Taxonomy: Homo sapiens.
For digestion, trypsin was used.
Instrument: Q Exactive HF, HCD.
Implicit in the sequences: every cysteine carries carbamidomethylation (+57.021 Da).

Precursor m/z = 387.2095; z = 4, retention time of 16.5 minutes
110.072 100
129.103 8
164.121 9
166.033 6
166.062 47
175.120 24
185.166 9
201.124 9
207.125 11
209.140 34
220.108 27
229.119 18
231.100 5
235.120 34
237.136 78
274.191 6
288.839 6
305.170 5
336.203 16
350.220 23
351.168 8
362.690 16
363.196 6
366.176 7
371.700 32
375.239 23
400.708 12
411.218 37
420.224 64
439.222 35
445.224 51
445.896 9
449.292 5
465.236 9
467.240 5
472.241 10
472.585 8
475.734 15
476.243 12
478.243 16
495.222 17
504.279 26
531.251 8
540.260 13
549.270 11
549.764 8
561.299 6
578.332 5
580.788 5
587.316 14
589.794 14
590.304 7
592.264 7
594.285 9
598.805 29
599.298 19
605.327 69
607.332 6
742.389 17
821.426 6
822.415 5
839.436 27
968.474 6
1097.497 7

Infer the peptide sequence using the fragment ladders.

Precursor m/z 387.2095, charge 4+, neutral mass 1544.809 Da.

y ions, from the C-terminus, starting at water plus a proton (19.018):
y1 175.120: +156.102 = R
y2 274.191: +99.071 = V
y3 375.239: +101.048 = T
y4 504.279: +129.040 = E
y5 605.327: +101.048 = T
y6 742.389: +137.062 = H
y7 839.436: +97.047 = P
y8 968.474: +129.038 = E
End of the y ladder to MH+: 577.34 = a gap that this step does not resolve

The b series goes from the N-terminus, and its starting value is a proton (1.007):
b ion 350.220: +349.213 = a gap that this step does not resolve
b ion 449.292: +99.072 = V
b ion 578.332: +129.040 = E

Result: (349.213 Da)VEEPHTETVR, incomplete where a mass is shown.

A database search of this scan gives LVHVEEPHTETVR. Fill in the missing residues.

The gap of 349.213 is LVH, calculated 349.211.
Calculated mass 1544.795 Da; observed 1544.809 Da.

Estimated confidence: 0.99
Peak labels: 110.072 [Imm-H] | 237.136 [internal VH] | 605.327 [y5] | 420.224 [y7++] | 445.224 [y11+++] | 411.218 [y7-H2O++] | 209.140 [internal VH-CO] | 235.120 [internal PH] | 371.700 [y6++] | 598.805 [y10++] | 839.436 [y7] | 504.279 [y4] | 175.120 [y1] | 350.220 [b3] | 375.239 [y3] | 229.119 [internal VE] | 495.222 [internal HVEE] | 742.389 [y6] | 362.690 [y6-H2O++] | 478.243 [y12+++] | 336.203 [internal VHV] | 475.734 [y8-H2O++] | 589.794 [y10-H2O++] | 587.316 [y5-H2O] | 540.260 [y9-H2O++] | 207.125 [internal PH-CO] | 549.270 [y9++] | 201.124 [internal TV] | 185.166 [a2] | 968.474 [y8] | 274.191 [y2] | 821.426 [y7-H2O] | 231.100 [internal TE] | 449.292 [b4] | 822.415 [y7-NH3] | 578.332 [b5]